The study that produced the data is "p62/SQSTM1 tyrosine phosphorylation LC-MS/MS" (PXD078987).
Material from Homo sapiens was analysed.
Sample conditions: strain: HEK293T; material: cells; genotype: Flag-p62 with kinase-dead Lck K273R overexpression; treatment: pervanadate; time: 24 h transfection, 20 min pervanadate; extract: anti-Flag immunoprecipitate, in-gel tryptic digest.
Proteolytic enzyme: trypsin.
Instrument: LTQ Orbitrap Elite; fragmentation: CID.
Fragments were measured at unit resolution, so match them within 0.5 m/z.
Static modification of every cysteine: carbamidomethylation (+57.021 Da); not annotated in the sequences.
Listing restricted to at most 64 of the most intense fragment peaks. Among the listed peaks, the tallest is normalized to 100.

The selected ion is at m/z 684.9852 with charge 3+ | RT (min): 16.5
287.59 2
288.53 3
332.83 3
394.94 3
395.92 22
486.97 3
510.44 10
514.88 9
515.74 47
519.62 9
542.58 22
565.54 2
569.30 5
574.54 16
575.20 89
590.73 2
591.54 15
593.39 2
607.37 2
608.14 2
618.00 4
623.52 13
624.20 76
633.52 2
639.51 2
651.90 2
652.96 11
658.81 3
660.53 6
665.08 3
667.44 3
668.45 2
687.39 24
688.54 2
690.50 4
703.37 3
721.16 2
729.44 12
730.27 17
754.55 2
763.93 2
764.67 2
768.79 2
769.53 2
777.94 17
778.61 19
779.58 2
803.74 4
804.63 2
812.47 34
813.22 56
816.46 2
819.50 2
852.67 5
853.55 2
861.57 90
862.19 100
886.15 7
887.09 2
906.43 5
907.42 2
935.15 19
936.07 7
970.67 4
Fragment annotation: y6 690.50, y8 +SE 906.43, y9 2+ +L 510.44, y11 2+ +GH 607.37, y13 2+ +PF 729.44, y14 2+ +S(ph) 813.22, y14 3+ 542.58, y15 2+ +P 861.57, y16 2+ +F 935.15, y17 2+ +A 970.67, b10 2+ 574.54, y14-H3PO4 2+ 763.93, y16-H3PO4 2+ 886.15, y8 isotope 907.42
Leading candidate: LAFPS(ph)PFGHLSEGFSHSR (prob. 95%)
Modified residues: phosphorylation on S5 | Monoisotopic mass: 2051.9255 Da | Precursor mass error: +4.0 ppm | Backbone bonds with an ion: 9 of 17 | Species: Homo sapiens | Measured neutral mass: 2051.934 Da | Order not shown by the fragments: P6-F7, G8-H9, S11-E12, G13-R18